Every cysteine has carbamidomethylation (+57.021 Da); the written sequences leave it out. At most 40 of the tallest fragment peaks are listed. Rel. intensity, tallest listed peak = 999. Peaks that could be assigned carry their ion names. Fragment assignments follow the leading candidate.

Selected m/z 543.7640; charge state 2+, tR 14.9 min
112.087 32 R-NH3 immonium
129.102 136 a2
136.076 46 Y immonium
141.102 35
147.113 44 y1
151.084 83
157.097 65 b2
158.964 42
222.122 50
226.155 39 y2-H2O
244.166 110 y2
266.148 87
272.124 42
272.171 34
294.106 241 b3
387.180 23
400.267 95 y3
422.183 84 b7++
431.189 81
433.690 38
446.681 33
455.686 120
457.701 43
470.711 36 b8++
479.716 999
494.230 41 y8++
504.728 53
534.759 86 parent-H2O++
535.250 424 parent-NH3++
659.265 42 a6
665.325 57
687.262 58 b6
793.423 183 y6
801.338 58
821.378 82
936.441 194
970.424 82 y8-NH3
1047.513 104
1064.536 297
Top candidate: VGDTYERPK, carrying a sodium ion in place of a proton (+21.982 Da) at an undetermined site
Conf.: good
Other possibilities: none
From protein: Fibronectin (Fn1, P11276)
Protein positions: 109-117
Protein's organism: Mus musculus
Precursor neutral mass: 1085.513 Da

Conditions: The specimen is from Mus musculus. Recorded for this sample: material: plantaris tendon; genotype: scleraxis mutant; treatment: mechanical overload; time: 7 days overload; extract: 4 M guanidine-HCl soluble fraction. Cleavage enzyme: trypsin. Instrument used: Q Exactive.